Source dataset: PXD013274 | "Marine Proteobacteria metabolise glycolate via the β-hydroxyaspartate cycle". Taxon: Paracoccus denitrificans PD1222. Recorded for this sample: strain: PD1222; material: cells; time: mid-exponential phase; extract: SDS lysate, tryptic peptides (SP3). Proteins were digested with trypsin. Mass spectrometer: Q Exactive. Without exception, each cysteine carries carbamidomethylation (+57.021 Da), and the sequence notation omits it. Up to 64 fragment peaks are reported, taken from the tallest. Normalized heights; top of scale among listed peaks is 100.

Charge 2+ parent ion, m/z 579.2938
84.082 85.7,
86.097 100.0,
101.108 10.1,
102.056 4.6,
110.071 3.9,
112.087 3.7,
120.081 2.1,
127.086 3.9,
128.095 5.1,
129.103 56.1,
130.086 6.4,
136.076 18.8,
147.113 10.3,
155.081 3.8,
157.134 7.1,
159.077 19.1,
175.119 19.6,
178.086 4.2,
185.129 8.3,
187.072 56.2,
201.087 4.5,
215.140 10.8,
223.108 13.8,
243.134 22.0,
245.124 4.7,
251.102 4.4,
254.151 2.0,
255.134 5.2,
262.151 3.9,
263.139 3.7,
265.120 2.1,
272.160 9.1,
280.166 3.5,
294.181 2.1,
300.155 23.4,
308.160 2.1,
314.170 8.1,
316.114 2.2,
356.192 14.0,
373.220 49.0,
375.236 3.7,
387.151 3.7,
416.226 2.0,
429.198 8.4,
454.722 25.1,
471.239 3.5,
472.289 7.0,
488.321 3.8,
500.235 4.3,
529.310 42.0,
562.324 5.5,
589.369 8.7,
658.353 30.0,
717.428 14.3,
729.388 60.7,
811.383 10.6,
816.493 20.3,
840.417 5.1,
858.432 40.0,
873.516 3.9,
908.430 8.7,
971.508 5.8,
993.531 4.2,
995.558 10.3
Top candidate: DALEAEGVPTR [secure, 99%]
Elemental formula: C48H80N14O19 | Theoretical neutral mass: 1156.5724 Da | Precursor error: +0.5 ppm | Bond coverage: 8 of 10 | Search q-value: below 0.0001 | Species: Paracoccus denitrificans | Observed mass: 1156.573 Da
Explained peaks:
86.097: imm L/I
729.388: y7
187.072: b2
373.220: y3
529.310: y5
858.432: y8
658.353: y6
300.155: b3
243.134: int. LE
175.119: y1
159.077: a2
356.192: y3-NH3
215.140: int. LE-CO
272.160: a3
429.198: b4
185.129: int. AL
314.170: int. ALE
157.134: int. AL-CO
472.289: y4
971.508: y9
840.417: y8-H2O
102.056: imm E
201.087: int. EA
500.235: b5
112.087: imm R-NH3
387.151: int. EAEG
254.151: int. GVP